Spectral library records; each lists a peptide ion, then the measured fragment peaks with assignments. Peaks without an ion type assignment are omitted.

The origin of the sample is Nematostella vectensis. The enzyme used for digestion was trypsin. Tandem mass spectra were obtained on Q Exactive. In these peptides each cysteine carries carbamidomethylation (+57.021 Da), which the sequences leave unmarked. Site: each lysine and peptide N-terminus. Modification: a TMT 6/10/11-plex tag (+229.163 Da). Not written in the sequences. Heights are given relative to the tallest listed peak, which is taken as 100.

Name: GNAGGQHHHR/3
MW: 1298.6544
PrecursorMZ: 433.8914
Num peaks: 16
101.0709 13 Q immonium
110.0711 100 H immonium
175.1182 40 y1
225.1210 5 y3++
230.1693 6 cleaved tag
275.1241 15 int. HH
312.1767 25 y2
401.2325 19 b2
449.2349 35 y3
472.2690 7 b3
529.2896 11 b4
586.2925 11 y4
586.3088 20 b5
686.3731 12 a6
714.3690 25 b6
851.4273 7 b7
Certainty: 0.99

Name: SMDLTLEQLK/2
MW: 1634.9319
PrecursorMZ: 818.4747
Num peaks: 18
230.1693 100 cleaved tag
317.2012 11 b1
376.2744 43 y1
448.2413 5 b2
489.3585 15 y2
563.2678 44 b3
617.4164 13 y3
676.3505 12 b4
746.4576 10 y4
777.3975 16 b5
859.5398 10 y5
890.4806 11 b6
960.5896 9 y6
1019.5240 15 b7
1073.6721 17 y7
1147.5813 14 b8
1188.6960 6 y8
1260.6681 8 b9
Certainty: 0.99